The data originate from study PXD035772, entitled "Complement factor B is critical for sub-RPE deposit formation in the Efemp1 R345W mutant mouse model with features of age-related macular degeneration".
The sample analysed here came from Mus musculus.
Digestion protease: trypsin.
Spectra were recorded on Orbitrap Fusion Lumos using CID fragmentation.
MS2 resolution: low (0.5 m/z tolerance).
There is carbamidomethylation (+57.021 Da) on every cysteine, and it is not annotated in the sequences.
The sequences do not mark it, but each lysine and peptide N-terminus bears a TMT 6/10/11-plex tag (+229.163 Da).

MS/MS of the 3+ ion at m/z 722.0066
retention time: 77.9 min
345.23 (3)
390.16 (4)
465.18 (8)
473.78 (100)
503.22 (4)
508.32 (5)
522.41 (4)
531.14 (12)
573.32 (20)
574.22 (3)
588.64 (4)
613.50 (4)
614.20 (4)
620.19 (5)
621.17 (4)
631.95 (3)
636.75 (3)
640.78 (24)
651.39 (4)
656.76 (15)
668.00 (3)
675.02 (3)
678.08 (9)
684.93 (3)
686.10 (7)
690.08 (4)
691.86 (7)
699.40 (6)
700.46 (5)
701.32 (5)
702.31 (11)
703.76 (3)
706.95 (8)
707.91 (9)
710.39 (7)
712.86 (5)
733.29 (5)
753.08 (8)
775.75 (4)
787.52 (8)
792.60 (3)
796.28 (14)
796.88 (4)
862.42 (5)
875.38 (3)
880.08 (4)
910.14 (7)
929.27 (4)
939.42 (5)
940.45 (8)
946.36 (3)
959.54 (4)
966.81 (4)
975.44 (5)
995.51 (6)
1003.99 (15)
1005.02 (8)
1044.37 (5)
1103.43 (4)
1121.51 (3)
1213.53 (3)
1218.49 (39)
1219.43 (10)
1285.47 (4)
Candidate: DIDECLQN[+0.9840]GRICNNGR
Estimated probability: 99%
Chemical formula: C82[13C]4H143N28[15N]O32S2; Theoretical neutral mass: 2163.0000 Da; Share of listed intensity explained: 47%; From protein: Fibrillin-1 (Fbn1, Q61554); Position in protein: 532-547; Observed mass: 2162.998 Da
What each peak is:
620.19: y(5)
733.29: y(6)
946.36: y(8)
473.78: y(8)^2+
531.14: y(9)^2+
796.28: y(13)^2+
345.23: b(1)
573.32: b(3)
702.31: b(4)
862.42: b(5)
975.44: b(6)
1103.43: b(7)
1218.49: b(8)
995.51: b(15)^2+
574.22: b(3) iso1
1219.43: b(8) iso1